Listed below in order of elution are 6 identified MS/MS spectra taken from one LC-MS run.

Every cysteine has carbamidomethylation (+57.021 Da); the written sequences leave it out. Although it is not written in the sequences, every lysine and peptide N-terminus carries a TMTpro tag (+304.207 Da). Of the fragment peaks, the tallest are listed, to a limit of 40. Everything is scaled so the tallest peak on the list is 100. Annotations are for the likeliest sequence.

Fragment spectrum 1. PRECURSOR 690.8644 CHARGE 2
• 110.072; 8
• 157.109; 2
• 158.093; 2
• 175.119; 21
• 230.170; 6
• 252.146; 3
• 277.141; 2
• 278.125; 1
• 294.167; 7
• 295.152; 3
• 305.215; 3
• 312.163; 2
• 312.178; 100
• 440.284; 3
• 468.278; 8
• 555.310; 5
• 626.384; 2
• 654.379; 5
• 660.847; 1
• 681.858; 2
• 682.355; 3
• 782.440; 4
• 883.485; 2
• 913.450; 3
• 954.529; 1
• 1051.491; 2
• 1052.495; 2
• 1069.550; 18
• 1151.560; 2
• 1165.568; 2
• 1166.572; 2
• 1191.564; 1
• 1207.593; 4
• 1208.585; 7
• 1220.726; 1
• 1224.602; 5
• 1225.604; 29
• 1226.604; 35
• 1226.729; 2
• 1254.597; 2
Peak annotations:
175.119: y1 +R
312.178: y2 +H
913.450: y8
468.278: b1 +Y
555.310: b2 +S
654.379: b3 +V
782.440: b4 +Q
883.485: b5 +T
954.529: b6 +A
1069.550: b7 +D
157.109: y1-H2O
158.093: y1-NH3
294.167: y2-H2O
295.152: y2-NH3
440.284: a1
626.384: a3
681.858: precursor-H2O++
682.355: precursor-NH3++
110.072: immonium H
305.215: cleaved tag
Sequences that fit:
#1 YSVQTADHR	very high
Modified residues: only the fixed ones
Protein's organism: Homo sapiens

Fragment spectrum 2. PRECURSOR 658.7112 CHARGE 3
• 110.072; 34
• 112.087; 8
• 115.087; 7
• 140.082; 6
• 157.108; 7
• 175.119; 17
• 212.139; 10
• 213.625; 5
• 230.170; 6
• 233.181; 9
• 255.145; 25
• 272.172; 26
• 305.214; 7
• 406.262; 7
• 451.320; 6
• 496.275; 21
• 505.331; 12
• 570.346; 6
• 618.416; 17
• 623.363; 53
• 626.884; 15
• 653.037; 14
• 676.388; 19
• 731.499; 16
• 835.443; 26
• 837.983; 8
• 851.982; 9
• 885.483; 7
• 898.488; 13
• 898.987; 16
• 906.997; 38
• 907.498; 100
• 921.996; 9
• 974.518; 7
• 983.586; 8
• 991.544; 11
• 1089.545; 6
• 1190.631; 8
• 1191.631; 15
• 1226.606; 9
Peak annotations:
175.119: y1 +R
272.172: y2 +P
623.363: y5 +ITH
835.443: y7 +PD
991.544: y8 +R
496.275: y8++
406.262: b1 +T
505.331: b2 +V
618.416: b3 +I
731.499: b4 +I
983.586: b6 +HD
570.346: b7++ +R
676.388: b9++ +PD
851.982: b12++ +ITH
157.108: y1-H2O
255.145: y2-NH3
974.518: y8-NH3
1089.545: y9-NH3
1226.606: y10-NH3
653.037: precursor-NH3+++
110.072: immonium H
112.087: immonium R-NH3
305.214: cleaved tag
Sequences that fit:
#1 TVIIHDRPDITHPR	very high
Modified residues: only the fixed ones
Protein's organism: Homo sapiens

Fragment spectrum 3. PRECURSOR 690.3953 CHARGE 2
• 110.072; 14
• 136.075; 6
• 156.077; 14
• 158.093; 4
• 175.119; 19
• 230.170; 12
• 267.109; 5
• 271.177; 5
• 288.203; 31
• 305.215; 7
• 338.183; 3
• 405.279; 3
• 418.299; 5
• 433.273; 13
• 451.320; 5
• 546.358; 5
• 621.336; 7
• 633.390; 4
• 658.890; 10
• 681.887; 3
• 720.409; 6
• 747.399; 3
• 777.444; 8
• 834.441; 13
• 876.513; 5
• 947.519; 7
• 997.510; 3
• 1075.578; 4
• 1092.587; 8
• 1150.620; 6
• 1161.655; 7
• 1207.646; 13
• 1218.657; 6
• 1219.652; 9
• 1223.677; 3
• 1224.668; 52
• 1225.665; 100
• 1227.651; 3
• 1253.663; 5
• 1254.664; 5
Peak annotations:
175.119: y1 +R
288.203: y2 +I
747.399: y7
947.519: y9 +LS
433.273: b1 +Q
546.358: b2 +L
633.390: b3 +S
777.444: b5 +SG
876.513: b6 +V
1092.587: b8 +SE
158.093: y1-NH3
271.177: y2-NH3
405.279: a1
681.887: precursor-NH3++
305.215: cleaved tag
Sequences that fit:
#1 QLSSGVSEIR	very high
Modified residues: only the fixed ones
Protein's organism: Homo sapiens

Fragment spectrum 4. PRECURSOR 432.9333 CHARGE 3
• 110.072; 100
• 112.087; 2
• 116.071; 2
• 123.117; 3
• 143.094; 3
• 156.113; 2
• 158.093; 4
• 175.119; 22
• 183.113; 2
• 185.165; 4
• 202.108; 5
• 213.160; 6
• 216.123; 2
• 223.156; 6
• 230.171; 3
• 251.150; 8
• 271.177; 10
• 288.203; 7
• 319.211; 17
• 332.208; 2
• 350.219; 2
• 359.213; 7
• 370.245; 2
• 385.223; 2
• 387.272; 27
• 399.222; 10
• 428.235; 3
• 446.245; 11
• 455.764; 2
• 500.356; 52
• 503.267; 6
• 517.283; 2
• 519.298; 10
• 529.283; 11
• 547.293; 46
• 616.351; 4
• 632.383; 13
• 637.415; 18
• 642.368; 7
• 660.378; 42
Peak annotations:
175.119: y1 +R
288.203: y2 +L
387.272: y3 +V
500.356: y4 +I
158.093: y1-NH3
271.177: y2-NH3
370.245: y3-NH3
112.087: immonium R-NH3
Sequences that fit:
#1 LSEYIVLR	very high
Modified residues: only the fixed ones
Protein's organism: Homo sapiens

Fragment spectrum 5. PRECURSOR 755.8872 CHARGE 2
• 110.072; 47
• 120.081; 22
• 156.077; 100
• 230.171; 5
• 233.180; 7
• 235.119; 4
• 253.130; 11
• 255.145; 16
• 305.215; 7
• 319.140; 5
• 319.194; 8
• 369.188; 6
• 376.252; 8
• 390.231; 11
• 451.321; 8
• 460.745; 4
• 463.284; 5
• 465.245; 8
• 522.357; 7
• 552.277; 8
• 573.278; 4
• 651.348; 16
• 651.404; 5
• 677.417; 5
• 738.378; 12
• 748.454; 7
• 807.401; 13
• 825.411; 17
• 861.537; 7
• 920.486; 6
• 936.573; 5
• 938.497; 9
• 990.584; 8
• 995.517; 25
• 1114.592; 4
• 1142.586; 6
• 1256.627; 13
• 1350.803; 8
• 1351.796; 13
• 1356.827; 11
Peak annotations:
156.077: y1 +H
255.145: y2 +V
369.188: y3 +N
573.278: y5 +GF
465.245: b1 +C
552.277: b2 +S
651.348: b3 +V
738.378: b4 +S
825.411: b5 +S
938.497: b6 +L
995.517: b7 +G
1142.586: b8 +F
1256.627: b9 +N
807.401: b5-H2O
920.486: b6-H2O
1114.592: a8
319.140: int(GFN)
110.072: immonium H
120.081: immonium F
305.215: cleaved tag
Sequences that fit:
#1 CSVSSLGFNVH	very high
Modified residues: only the fixed ones
Protein's organism: Homo sapiens
Probable co-eluting peptide: ASITALEAK, 2+, precursor 756.47. Ions: y1 451.321, b2 463.284, y2 522.357, y3 651.404, b4 677.417, b5 748.454, b6 861.537, y6 936.573, b7 990.584

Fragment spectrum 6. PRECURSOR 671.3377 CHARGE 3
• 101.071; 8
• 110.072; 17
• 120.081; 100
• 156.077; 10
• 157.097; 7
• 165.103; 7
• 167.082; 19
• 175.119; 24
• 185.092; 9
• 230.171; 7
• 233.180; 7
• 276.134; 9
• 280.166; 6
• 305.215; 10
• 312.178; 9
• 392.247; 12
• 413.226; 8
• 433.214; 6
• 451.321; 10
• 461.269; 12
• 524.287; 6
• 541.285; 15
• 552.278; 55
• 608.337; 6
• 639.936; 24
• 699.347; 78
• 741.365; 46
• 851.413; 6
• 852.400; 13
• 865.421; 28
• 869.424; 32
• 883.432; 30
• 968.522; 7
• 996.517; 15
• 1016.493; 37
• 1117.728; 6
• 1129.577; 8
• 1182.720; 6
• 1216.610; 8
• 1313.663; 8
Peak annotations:
175.119: y1 +R
312.178: y2 +H
413.226: y3 +T
541.285: y4 +Q
741.365: y6 +AE
869.424: y7 +Q
1016.493: y8 +F
1129.577: y9 +L
1216.610: y10 +S
1313.663: y11 +P
392.247: b1 +S
552.278: b2 +C
699.347: b3 +F
883.432: b5 +PS
996.517: b6 +L
851.413: y7-H2O
852.400: y7-NH3
865.421: b5-H2O
524.287: a2
968.522: a6
157.097: int(PS-CO)
167.082: int(PS-H2O)
185.092: int(PS)
276.134: int(FQ)
101.071: immonium Q
110.072: immonium H
120.081: immonium F
305.215: cleaved tag
Sequences that fit:
#1 SCFPSLFQAEQTHR	very high
Modified residues: only the fixed ones
Protein's organism: Homo sapiens

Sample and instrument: The sample was prepared from Homo sapiens. Peptides were produced with trypsin as the protease. MS2 spectra: HCD, acquired on Q Exactive HF.